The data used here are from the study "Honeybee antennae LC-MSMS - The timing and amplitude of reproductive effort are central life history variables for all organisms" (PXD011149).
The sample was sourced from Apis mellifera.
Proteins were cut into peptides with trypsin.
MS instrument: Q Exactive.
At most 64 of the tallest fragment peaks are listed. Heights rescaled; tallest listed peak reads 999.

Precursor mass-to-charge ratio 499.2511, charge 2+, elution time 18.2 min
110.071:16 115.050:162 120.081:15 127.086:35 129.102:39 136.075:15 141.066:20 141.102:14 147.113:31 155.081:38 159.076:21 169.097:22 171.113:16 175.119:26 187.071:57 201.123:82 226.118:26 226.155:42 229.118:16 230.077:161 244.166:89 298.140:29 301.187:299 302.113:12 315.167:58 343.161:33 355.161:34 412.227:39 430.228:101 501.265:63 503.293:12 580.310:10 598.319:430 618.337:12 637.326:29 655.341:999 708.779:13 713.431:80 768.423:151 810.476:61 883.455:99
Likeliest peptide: [+43.0058]-ADIGPAEGPK
Chance of being right: 0.85
Modifications: carbamylation on the N-terminus
Formula: C42H68N12O16
Monoisotopic mass: 996.4876 Da
Bonds covered: 9 of 9
Measured neutral mass: 996.488 Da
Order not shown by the fragments: none
Annotation:
115.050	b1
127.086	internal GP-CO
129.102	y1-H2O
141.102	internal PA-CO
147.113	y1
155.081	internal GP
159.076	internal EG-CO
169.097	internal PA
171.113	internal IG
187.071	internal EG
201.123	internal DI-CO
226.118	internal GPA
226.155	y2-H2O
229.118	internal DI
230.077	b2
244.166	y2
298.140	internal PAE
301.187	y3
315.167	a3
343.161	b3
355.161	internal GPAE
430.228	y4
501.265	y5
580.310	y6-H2O
598.319	y6
637.326	y7-H2O
655.341	y7
768.423	y8
883.455	y9